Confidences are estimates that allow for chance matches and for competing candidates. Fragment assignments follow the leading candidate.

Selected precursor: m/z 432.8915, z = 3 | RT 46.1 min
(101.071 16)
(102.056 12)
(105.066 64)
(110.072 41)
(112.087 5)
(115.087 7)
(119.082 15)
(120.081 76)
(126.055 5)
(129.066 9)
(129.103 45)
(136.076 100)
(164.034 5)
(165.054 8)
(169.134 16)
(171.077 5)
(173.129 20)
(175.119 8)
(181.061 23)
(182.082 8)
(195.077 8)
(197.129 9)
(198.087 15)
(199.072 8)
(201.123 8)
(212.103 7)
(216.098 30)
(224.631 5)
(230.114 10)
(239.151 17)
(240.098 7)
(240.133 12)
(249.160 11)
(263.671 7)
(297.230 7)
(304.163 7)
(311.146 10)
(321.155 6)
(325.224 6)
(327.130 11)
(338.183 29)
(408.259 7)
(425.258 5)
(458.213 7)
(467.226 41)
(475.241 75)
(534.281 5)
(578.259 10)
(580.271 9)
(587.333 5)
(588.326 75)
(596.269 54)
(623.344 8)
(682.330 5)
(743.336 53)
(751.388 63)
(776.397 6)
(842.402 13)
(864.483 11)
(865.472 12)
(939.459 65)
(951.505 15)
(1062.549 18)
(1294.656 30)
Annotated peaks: y1 = 182.082; y2 = 338.183; y3 = 467.226; y4 = 596.269; y5 = 743.336; y6 = 842.402; y7 = 939.459; y8(2+) = 534.281; b2 = 230.114; y2-NH3 = 321.155; y4-H2O = 578.259; b2-H2O = 212.103; internal KPV = 325.224; immonium Q = 101.071; immonium E = 102.056; immonium R-NH3 = 112.087; immonium F = 120.081; immonium Y = 136.076
Proposed peptide: TQKPVFEERY
Posterior probability: 99%
Lower-ranked matches: none
Modifications: none
Mass error: +1.3 ppm
Share of listed intensity explained: 39%
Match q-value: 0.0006
Protein match: Synaptotagmin-17 (SYT17, Q9BSW7)
Location: 251-260
Taxon: Homo sapiens
Precursor neutral mass: 1295.653 Da

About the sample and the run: Organism(s): Homo sapiens. Sample details: extract: MHC class I immunoprecipitated peptides. The peptides were not produced by a protease digestion step. Spectra were acquired on orbitrap.